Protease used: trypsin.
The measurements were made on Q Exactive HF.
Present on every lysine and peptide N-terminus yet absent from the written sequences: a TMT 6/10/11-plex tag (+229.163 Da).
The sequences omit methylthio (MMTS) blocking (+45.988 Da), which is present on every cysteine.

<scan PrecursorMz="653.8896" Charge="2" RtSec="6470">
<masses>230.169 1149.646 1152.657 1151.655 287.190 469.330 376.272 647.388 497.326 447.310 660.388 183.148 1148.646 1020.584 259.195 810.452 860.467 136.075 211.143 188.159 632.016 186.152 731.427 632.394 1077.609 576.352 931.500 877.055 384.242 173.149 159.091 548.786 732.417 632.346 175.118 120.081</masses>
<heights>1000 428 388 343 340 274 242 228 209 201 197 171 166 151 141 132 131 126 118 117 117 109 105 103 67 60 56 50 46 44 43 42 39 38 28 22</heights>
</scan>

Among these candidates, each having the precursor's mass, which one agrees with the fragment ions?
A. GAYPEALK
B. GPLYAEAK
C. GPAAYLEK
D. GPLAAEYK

Answer: B (GPLYAEAK).

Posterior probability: 99%
Interpreted peaks: 136.075 -> imm. Y; 183.148 -> int PL-CO; 211.143 -> int PL; 230.169 -> cleaved tag; 259.195 -> a1; 287.190 -> b1; 376.272 -> y1; 384.242 -> b2; 447.310 -> y2; 469.330 -> a3; 497.326 -> b3; 576.352 -> y3; 632.394 -> a4; 647.388 -> y4; 660.388 -> b4; 731.427 -> b5; 810.452 -> y5; 860.467 -> b6; 931.500 -> b7; 1020.584 -> y7